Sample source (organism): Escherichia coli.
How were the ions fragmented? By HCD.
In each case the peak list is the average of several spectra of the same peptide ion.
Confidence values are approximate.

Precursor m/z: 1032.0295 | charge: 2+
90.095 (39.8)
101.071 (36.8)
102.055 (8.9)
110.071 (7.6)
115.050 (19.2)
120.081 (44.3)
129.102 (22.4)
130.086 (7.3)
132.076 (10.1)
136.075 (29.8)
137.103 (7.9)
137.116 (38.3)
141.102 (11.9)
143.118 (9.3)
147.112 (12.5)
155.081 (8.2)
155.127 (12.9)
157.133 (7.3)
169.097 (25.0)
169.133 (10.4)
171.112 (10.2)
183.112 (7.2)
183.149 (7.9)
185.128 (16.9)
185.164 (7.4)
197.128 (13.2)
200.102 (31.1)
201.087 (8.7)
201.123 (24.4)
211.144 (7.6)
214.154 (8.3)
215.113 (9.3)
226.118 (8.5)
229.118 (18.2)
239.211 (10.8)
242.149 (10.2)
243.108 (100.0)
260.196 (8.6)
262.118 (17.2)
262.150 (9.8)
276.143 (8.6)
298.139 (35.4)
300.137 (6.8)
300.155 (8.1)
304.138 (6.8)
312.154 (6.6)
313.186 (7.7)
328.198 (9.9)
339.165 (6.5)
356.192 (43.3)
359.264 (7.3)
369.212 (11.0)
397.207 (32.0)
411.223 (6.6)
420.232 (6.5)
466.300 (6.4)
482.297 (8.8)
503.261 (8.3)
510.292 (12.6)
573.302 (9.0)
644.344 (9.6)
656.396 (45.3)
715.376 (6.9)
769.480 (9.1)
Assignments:
y1: 147.11
y2: 260.20
y3: 359.26
y6: 656.40
y7: 769.48
y1-H2O: 129.10
y1-NH3: 130.09
y14-NH3++: 715.38
internal-GPA: 226.12
internal-PAE: 298.14
internal-PAM: 300.14
internal-AEV: 300.16
internal-PAEV: 397.21
internal-LPAE: 411.22
internal-PAEVL: 510.29
Imm-E: 102.06
Imm-F: 120.08
Potential peptides:
1) (+42.01)-AQ(+0.98)IFNFSSGPAMLPAEVLK | 75%
2) (+42.01)-AQIFN(+0.98)FSSGPAMLPAEVLK | 15%
Protein match: Phosphoserine aminotransferase (serC, P23721)
Protein positions: 2-20
Organism: Escherichia coli